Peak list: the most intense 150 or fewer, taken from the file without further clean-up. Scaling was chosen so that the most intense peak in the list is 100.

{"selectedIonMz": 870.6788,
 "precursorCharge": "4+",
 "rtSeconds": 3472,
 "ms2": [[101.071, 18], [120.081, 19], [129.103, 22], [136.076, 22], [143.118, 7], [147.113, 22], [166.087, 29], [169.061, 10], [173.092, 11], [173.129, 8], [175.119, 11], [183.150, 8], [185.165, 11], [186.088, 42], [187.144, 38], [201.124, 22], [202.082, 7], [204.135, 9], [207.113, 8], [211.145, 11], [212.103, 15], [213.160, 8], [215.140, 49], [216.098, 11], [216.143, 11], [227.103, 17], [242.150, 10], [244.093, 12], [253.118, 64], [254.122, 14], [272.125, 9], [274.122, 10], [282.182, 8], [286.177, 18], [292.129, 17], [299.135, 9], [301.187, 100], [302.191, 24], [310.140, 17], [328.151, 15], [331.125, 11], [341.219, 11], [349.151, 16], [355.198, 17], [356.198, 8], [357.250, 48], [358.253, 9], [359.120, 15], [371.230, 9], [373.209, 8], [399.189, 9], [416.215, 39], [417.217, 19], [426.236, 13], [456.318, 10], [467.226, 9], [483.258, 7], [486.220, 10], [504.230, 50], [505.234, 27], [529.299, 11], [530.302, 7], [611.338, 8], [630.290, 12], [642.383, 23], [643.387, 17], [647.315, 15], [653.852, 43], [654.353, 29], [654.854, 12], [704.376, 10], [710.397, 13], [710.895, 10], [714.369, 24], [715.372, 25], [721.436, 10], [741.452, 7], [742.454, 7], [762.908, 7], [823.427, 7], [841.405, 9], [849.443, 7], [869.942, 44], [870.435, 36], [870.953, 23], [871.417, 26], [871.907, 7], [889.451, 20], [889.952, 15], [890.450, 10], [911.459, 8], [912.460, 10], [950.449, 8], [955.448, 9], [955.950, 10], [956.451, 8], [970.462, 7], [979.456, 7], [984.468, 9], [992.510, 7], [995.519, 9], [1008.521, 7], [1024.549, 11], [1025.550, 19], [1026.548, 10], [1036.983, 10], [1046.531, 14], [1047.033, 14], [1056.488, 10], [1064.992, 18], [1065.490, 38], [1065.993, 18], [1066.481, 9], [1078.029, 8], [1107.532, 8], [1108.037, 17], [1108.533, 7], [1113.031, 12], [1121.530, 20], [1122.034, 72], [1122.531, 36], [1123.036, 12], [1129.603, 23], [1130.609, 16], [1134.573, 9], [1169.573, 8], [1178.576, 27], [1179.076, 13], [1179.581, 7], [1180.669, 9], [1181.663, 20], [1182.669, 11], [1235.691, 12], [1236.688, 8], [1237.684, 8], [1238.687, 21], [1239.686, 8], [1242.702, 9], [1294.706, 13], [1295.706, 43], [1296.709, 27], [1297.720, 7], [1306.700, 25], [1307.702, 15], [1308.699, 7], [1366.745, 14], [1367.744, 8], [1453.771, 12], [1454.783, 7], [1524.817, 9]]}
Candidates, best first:
* GQYQGLSQDPNSLSNLDQDLPNNM[+15.9949]IHQVPIK (prob. 90%)
Calculated monoisotopic mass: 3478.6787 Da; Precursor error: +2.1 ppm; Bonds covered: 11 of 30; Protein match: UDP-glucose:glycoprotein glucosyltransferase 1 (Uggt1, Q6P5E4); Species: Mus musculus; Precursor neutral mass: 3478.686 Da; Order taken from the database: G1-Q2, Q4-L6, S7-L13, S14-L16, D17-D19, P21-I25, H26-Q27, P29-I30
Assigned peaks:
- y3, 357.25
- y11²⁺, 653.85
- b2, 186.09
- y11²⁺ isotope, 654.35
- y11, 1306.70
- y1-H2O, 129.10
- y1, 147.11
- Imm-Y, 136.08
- y15²⁺, 889.45
- Imm-Q, 101.07
- b3, 349.15
- y15²⁺ isotope, 889.95
- b6, 647.32
- y11 isotope, 1307.70
- y18²⁺ isotope, 1047.03
- y18²⁺, 1046.53
- y12²⁺, 710.40
- y11²⁺ 2nd isotope, 654.85
- b6-NH3, 630.29
- b2-NH3, 169.06
- y4, 456.32
- y12²⁺ isotope, 710.90
- y15²⁺ 2nd isotope, 890.45
- y6, 721.44
- y3 isotope, 358.25
- y11-CH4SO, 1242.70
- y11 2nd isotope, 1308.70
- y14-NH3²⁺, 823.43
Looks chimeric with: TLASAGGPDNLVLLDPGK [z=2] - y2 204.14, b2 215.14, b3 286.18, y3 301.19, b4 373.21, y4 416.22, y5 529.30, y6 642.38, y7 741.45, y12 1237.68, y13 1294.71

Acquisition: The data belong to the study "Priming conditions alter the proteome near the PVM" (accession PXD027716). This sample is of Mus musculus origin. Recorded for this sample: strain: T. gondii ME49 expressing GFP and luciferase; material: bone marrow-derived dendritic cells; treatment: Toxoplasma gondii infection; time: 2 h post-infection. Digestion protease: trypsin. Acquisition details: instrument Q Exactive HF, fragmentation HCD.